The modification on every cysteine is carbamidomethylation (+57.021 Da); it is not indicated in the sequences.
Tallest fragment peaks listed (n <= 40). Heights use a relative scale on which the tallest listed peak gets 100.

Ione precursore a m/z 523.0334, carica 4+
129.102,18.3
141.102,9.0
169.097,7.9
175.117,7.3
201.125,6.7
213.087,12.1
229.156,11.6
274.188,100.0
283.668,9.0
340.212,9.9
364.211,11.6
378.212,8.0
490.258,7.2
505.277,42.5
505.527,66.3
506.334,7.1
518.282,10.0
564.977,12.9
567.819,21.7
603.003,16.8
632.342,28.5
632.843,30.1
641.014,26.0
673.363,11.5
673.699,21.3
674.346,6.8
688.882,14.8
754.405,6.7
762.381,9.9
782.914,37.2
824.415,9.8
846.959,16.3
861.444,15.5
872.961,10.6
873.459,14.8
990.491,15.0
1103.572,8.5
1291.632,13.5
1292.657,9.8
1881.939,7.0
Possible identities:
1) APDLKGMLEVFRELTDVR 99%
Explained intensity: 69% | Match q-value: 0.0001 | From protein: Tripartite motif-containing protein 5 (TRIM5, Q9C035) | Protein's organism: Homo sapiens | Order not fixed by the main ion series: D3-L4, F11-L14, T15-D16
Explained peaks: 141.102 (a2) | 169.097 (b2) | 175.117 (y1) | 213.087 (internal PD) | 274.188 (y2) | 490.258 (y4) | 505.277 (y17++++) | 505.527 (y17++++ isotope) | 518.282 (y8++) | 564.977 (y14+++) | 567.819 (y9++) | 632.342 (y10++) | 632.843 (y10++ isotope) | 641.014 (y16+++) | 673.363 (y17+++) | 673.699 (y17+++ isotope) | 688.882 (y11++) | 754.405 (y12++) | 782.914 (y13++) | 846.959 (y14++)

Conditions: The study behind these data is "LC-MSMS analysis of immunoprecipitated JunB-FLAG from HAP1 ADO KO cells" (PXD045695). Taxonomy: Homo sapiens. Recorded for this sample: strain: HAP1; material: cells; genotype: ADO knockout, transfected with JUNB-FLAG plasmid; health: chronic myelogenous leukemia derived cell line; treatment: non-targeting control siRNA; dose: 25 nM siRNA; medium: IMDM; extract: JUNB-FLAG immunoprecipitation (Flag-Trap), Arg-C digest. Instrument and fragmentation method: Orbitrap Eclipse, HCD.